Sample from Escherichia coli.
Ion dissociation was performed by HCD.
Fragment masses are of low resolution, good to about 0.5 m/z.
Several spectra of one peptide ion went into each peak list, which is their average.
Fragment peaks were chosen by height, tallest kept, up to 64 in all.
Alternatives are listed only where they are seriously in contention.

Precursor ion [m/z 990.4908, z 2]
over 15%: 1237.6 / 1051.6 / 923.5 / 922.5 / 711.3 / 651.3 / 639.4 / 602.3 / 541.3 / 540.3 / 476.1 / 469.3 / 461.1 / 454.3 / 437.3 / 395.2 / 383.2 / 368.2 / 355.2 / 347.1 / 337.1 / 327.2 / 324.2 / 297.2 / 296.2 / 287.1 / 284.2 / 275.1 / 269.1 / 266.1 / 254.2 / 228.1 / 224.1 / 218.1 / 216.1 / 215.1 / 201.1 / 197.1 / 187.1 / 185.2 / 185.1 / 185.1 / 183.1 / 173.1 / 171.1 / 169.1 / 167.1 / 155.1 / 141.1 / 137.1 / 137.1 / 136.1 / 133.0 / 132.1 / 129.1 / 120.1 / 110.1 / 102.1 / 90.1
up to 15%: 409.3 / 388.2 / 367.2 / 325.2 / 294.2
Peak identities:
y1: 187.1
b4: 454.3
b6: 711.3
y1-H2O: 169.1
y2-NH3: 269.1
b2-H2O: 224.1
b3-NH3: 324.2
b4-NH3: 437.3
a5: 540.3
Likeliest peptide: QIVLNC(+39.99)GEEPSVVANTVK(+39.99) (low)